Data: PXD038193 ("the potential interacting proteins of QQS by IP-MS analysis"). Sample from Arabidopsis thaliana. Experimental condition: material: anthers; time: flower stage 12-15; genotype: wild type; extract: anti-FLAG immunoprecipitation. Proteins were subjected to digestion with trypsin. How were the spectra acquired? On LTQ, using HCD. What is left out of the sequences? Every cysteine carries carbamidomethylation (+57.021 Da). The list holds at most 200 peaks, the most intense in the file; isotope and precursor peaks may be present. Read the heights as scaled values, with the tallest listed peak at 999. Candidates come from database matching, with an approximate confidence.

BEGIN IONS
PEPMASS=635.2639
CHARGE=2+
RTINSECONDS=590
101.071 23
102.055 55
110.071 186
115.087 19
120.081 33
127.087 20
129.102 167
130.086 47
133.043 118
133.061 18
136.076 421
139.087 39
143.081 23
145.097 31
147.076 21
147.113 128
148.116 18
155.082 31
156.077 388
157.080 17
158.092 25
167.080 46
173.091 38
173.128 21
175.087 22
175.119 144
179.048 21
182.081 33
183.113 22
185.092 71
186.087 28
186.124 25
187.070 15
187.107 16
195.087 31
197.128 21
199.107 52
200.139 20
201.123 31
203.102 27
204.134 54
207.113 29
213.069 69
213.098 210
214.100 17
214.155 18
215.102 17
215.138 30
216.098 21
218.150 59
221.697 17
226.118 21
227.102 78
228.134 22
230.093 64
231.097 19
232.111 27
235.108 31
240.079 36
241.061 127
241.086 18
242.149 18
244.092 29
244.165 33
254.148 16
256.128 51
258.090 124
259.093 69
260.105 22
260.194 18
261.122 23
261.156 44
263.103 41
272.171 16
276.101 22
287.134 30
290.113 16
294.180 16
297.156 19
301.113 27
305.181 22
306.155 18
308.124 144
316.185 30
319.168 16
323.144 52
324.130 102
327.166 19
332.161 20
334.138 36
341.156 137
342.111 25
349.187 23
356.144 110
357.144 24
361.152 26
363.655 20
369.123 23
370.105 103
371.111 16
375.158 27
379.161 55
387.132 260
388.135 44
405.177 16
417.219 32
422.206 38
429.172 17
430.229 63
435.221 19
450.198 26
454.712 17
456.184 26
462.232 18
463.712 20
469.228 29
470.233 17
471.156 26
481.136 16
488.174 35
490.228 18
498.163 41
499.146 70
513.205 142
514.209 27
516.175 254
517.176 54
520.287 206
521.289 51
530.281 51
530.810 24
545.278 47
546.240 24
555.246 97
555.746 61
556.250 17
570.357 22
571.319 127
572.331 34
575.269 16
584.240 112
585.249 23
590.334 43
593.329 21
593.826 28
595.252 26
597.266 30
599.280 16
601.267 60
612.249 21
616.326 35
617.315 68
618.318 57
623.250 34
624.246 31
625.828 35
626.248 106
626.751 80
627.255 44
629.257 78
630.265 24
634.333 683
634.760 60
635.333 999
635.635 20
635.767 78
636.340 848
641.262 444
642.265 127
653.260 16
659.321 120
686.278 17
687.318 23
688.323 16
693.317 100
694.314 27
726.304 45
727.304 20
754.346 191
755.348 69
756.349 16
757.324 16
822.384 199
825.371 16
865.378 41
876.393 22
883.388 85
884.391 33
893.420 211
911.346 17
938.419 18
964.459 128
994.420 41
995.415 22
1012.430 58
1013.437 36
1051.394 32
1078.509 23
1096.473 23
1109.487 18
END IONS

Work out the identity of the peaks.
156.077: y1 +H, 213.098: y2 +G, 341.156: y3 +Q, 456.184: y4 +D, 513.205: y5 +G, 584.240: y6 +A, 641.262: y7 +G, 754.346: y8 +I, 883.388: y9 +E, 1012.430: y10 +E, 1109.487: y11 +P, 555.246: y11^2, 258.090: b2 +CP, 387.132: b3 +E, 516.175: b4 +E, 629.257: b5 +I, 686.278: b6 +G, 757.324: b7 +A, 195.087: y2-H2O, 323.144: y3-H2O, 324.130: y3-NH3, 623.250: y7-H2O, 865.378: y9-H2O, 994.420: y10-H2O, 546.240: y11-H2O^2, 240.079: b2-H2O, 369.123: b3-H2O, 498.163: b4-H2O, 911.346: b9-H2O, 133.043: a1, 230.093: a2, 601.267: a5, 158.092: QG-CO internal, 186.087: QG internal, 199.107: PE-CO internal, 216.098: DQ-CO internal, 227.102: PE internal, 231.097: EE-CO internal, 242.149: IGA internal, 244.092: DQ internal, 259.093: EE internal, 301.113: GDQ internal, 356.144: PEE internal, 469.228: PEEI internal, 101.071: imm Q, 102.055: imm E, 110.071: imm H, 157.080: y1 isotope, 214.100: y2 isotope, 357.144: PEE internal isotope, 388.135: b3 isotope, 470.233: PEEI internal isotope, 514.209: y5 isotope, 517.176: b4 isotope, 555.746: y11^2 isotope, 556.250: y11^2 2nd isotope, 585.249: y6 isotope, 630.265: b5 isotope, 642.265: y7 isotope, 755.348: y8 isotope, 756.349: y8 2nd isotope, 884.391: y9 isotope, 995.415: y10-H2O isotope, 1013.437: y10 isotope

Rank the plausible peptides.
CPEEIGAGDQGH
Conf.: 99%

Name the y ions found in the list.
y1, y2, y3, y4, y5, y6, y7, y8, y9, y10 and y11.